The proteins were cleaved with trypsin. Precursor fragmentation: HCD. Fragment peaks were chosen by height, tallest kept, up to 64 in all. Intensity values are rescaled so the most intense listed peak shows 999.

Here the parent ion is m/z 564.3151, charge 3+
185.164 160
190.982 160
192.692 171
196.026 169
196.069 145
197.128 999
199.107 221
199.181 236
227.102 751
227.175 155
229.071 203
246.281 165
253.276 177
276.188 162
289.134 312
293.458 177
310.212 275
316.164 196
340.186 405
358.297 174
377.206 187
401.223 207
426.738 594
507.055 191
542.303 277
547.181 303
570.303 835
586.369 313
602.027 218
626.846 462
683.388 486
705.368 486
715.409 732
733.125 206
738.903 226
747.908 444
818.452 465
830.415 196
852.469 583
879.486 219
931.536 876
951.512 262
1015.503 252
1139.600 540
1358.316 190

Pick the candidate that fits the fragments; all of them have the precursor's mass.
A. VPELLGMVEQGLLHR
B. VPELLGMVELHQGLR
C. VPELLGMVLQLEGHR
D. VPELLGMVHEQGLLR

It is D, VPELLGMVHEQGLLR. Matched ions (b and y): 8 for A, 8 for B, 8 for C and 10 for D.

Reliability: 99%
Matched peaks:
586.369	y5+
715.409	y6+
852.469	y7+
426.738	y7++
1139.600	y10+
570.303	y10++
626.846	y11++
683.388	y12++
747.908	y13++
197.128	b2+
738.903	y13-H2O++
199.107	int PE-CO
199.181	int LL-CO
227.102	int PE
227.175	int LL
340.186	int PEL
401.223	int LGMV